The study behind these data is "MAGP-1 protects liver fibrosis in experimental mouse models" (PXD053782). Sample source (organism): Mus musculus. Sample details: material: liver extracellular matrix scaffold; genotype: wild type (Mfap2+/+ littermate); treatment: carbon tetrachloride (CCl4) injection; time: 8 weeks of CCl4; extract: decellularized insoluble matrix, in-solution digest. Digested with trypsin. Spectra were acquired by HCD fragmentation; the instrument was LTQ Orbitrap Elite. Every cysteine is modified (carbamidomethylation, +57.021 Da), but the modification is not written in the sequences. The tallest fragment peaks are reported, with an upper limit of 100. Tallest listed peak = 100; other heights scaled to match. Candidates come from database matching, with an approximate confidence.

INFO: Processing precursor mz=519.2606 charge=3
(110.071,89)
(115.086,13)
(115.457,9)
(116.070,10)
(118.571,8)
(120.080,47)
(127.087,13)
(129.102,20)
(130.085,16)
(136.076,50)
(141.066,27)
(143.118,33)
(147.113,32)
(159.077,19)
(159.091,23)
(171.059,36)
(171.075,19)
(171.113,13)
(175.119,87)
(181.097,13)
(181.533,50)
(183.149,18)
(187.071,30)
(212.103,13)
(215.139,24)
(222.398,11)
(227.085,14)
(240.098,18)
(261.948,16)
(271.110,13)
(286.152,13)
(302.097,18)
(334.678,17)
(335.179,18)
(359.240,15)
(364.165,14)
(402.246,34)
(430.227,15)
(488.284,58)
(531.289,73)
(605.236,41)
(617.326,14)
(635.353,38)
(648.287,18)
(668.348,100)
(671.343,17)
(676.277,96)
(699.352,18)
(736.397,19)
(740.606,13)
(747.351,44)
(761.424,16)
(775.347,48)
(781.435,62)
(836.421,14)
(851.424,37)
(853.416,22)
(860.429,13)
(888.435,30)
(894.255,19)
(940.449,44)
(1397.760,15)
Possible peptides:
#1 M[Oxidation]PYT[Dehydrated]NAVIHEVQR, 0.55
#2 MP[Oxidation]YT[Dehydrated]NAVIHEVQR, 0.20
#3 other, 0.25
Positional isomers that this scan does not fully resolve.
Peak assignments, taking the likeliest candidate:
mz,ion
110.071,imm(H)
136.076,imm(Y)
143.118,int(AV-28)
171.113,int(AV)
175.119,y1
181.097,b2-64
227.085,b2-18
286.152,y2-17
334.678,y5(2+)
402.246,y3
531.289,y4
605.236,b5
648.287,a6
668.348,y5
676.277,b6
747.351,a7
775.347,b7
781.435,y6
860.429,a8
888.435,b8